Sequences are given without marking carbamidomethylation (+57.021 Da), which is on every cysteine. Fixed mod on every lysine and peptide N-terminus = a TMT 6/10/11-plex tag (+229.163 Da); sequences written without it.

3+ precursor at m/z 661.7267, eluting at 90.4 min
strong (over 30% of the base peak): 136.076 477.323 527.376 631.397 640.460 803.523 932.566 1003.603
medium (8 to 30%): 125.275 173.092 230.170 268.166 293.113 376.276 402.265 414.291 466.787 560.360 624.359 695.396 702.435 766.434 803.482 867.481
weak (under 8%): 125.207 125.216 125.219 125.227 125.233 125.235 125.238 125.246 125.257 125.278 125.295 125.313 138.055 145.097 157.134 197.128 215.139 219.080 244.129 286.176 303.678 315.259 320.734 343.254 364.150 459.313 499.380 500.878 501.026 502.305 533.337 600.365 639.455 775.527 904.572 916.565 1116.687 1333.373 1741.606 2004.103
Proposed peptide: LALLYEAITAAM(ox)TK
Assignment confidence: 99%
Share of listed intensity explained: 84%
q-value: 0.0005
Protein: Apolipoprotein A-I (A0A8C4Z1V4)
Species: Gadus morhua
Neutral mass: 1982.158 Da
Ion assignments:
mz,ion
376.276,y1 +K
477.323,y2 +T
624.359,y3 +M(ox)
695.396,y4 +A
766.434,y5 +A
867.481,y6 +T
343.254,b1 +L
414.291,b2 +A
527.376,b3 +L
640.460,b4 +L
803.523,b5 +Y
932.566,b6 +E
1003.603,b7 +A
1116.687,b8 +I
459.313,y2-H2O
560.360,y3-CH4SO
303.678,y3-H2O++
631.397,y4-CH4SO
702.435,y5-CH4SO
803.482,y6-CH4SO
916.565,y7-CH4SO
315.259,a1
499.380,a3
775.527,a5
904.572,a6
145.097,int. TA-CO
173.092,int. TA
197.128,int. IT-H2O
215.139,int. IT
219.080,int. AM(ox)
244.129,int. TAA
268.166,int. AIT-H2O
286.176,int. AIT
293.113,int. YE
364.150,int. YEA
136.076,imm. Y
230.170,intact tag

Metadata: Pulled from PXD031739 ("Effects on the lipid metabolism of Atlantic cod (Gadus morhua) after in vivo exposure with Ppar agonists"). In terms of species, the sample is from Gadus morhua. Recorded for this sample: material: liver. The proteins were cleaved with trypsin. Spectra were recorded on Q Exactive using HCD fragmentation.